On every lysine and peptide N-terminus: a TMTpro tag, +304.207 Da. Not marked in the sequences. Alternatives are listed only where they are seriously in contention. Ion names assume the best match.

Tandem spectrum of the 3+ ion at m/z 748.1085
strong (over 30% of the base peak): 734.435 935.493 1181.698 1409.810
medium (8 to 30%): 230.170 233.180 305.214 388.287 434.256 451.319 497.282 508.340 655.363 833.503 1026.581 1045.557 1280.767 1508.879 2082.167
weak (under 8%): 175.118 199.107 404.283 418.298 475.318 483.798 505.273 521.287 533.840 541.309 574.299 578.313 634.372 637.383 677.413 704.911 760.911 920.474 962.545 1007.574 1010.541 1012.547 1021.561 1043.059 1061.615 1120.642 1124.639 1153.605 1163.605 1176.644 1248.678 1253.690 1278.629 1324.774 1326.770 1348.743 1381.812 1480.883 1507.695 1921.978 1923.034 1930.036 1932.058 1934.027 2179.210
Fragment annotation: 451.319 (y1) | 508.340 (y2) | 637.383 (y3) | 734.435 (y4) | 833.503 (y5) | 962.545 (y6) | 1061.615 (y7) | 1176.644 (y8) | 434.256 (b1) | 521.287 (b2) | 634.372 (b3) | 533.840 (b4²⁺) | 1181.698 (b5) | 1280.767 (b6) | 1409.810 (b7) | 1508.879 (b8) | 1381.812 (a7) | 1480.883 (a8) | 305.214 (tag ion)
Hits:
#1 ESLKDVEVPEGK [99%]
Modifications: only the fixed ones | Precursor mass error: -0.1 ppm | Matched intensity: 53% | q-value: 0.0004 | Measured neutral mass: 2241.304 Da | Residues whose order the peaks leave open: none

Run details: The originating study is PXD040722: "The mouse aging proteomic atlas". The biological source of the sample is Mus musculus. The sample: strain: C57BL/6J; genotype: wild type; mixed in run: ages 6, 15, 24 and 30 months. Protein cleavage by trypsin. The experiment used Orbitrap Fusion Lumos as its mass spectrometer.